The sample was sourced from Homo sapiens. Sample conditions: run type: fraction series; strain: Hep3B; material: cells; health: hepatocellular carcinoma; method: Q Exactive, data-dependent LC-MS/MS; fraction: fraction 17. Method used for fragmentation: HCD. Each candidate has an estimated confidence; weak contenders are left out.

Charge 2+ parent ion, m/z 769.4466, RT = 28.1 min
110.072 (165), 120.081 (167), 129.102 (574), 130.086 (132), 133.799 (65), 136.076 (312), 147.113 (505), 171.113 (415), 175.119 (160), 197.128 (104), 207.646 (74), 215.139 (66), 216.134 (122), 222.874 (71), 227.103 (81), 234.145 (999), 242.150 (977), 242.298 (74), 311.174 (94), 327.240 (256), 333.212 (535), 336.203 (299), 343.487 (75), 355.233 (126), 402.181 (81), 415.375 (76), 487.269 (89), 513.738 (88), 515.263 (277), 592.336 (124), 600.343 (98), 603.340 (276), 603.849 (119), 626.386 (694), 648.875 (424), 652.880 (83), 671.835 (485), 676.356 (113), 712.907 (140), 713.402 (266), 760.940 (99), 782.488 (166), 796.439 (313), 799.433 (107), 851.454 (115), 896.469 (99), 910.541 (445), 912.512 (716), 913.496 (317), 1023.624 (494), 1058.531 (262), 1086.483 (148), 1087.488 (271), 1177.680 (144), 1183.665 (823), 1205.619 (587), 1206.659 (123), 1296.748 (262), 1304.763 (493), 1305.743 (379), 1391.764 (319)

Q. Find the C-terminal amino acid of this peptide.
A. K = lysine.

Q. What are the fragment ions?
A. {"y1+": 147.113, "y2+": 234.145, "y3+": 333.212, "y6+": 626.386, "y7+": 782.488, "y8+": 910.541, "y9+": 1023.624, "y10+": 1183.665, "y10++": 592.336, "y11+": 1296.748, "y11++": 648.875, "y13++": 712.907, "b2+": 171.113, "b3+": 242.150, "b4+": 355.233, "b5+": 515.263, "b8+": 912.512, "b11++": 603.340, "b12+": 1304.763, "b12++": 652.880, "b13+": 1391.764, "y1-H2O+": 129.102, "y1-NH3+": 130.086, "y2-H2O+": 216.134, "a4+": 327.240, "a5+": 487.269, "p-NH3++": 760.940, "int PV": 197.128, "int C[Carbamidomethyl]LQ": 402.181}

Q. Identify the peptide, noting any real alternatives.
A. LGALC[Carbamidomethyl]LQRPPVVSK (99%)

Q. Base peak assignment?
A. Ion: y2+. m/z: 234.145. Corresponds to the last 2 residues (SK), charge 1+.

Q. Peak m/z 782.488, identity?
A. The signal at m/z 782.488 is annotated y7+: the last 7 residues (RPPVVSK), charge 1+.